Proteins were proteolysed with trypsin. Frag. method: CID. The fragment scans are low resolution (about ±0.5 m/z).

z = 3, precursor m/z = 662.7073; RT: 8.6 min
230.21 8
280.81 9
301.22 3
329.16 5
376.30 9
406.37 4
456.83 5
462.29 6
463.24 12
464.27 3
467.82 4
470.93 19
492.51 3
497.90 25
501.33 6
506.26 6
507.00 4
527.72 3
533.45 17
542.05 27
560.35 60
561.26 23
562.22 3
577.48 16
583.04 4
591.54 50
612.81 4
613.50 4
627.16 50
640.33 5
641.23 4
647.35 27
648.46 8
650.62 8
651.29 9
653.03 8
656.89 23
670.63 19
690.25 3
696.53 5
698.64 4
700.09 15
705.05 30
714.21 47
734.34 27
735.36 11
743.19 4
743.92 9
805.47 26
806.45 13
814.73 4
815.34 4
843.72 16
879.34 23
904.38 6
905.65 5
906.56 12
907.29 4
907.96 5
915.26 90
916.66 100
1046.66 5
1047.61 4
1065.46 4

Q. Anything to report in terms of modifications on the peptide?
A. Yes (a TMT 6/10/11-plex tag on the N-terminus and a TMT 6/10/11-plex tag on K16).

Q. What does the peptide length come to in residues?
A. 16 residues in total.

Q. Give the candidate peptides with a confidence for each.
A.
1. [TMT6plex]-AAERPGEAAVASSPSK[TMT6plex] (99%)

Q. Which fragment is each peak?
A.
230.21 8 ?
280.81 9 y3(2+)
301.22 3 b1
329.16 5 b4(2+)
376.30 9 y1
406.37 4 b6(2+)
456.83 5 ?
462.29 6 ?
463.24 12 y2
464.27 3 y2+i
467.82 4 ?
470.93 19 b7(2+)
492.51 3 ?
497.90 25 ?
501.33 6 b3
506.26 6 b8(2+)
507.00 4 ?
527.72 3 ?
533.45 17 ?
542.05 27 b9(2+)
560.35 60 y3
561.26 23 y3+i
562.22 3 ?
577.48 16 ?
583.04 4 ?
591.54 50 b10(2+)
612.81 4 ?
613.50 4 ?
627.16 50 b11(2+)
640.33 5 b4-17
641.23 4 ?
647.35 27 y4
648.46 8 y4+i
650.62 8 ?
651.29 9 ?
653.03 8 ?
656.89 23 ?
670.63 19 b12(2+)
690.25 3 ?
696.53 5 ?
698.64 4 ?
700.09 15 ?
705.05 30 b13-18(2+)
714.21 47 b13(2+)
734.34 27 y5
735.36 11 y5+i
743.19 4 ?
743.92 9 ?
805.47 26 y6
806.45 13 y6+i
814.73 4 ?
815.34 4 ?
843.72 16 y15(2+)
879.34 23 ?
904.38 6 y7
905.65 5 ?
906.56 12 ?
907.29 4 ?
907.96 5 ?
915.26 90 ?
916.66 100 ?
1046.66 5 y9
1047.61 4 y9+i
1065.46 4 ?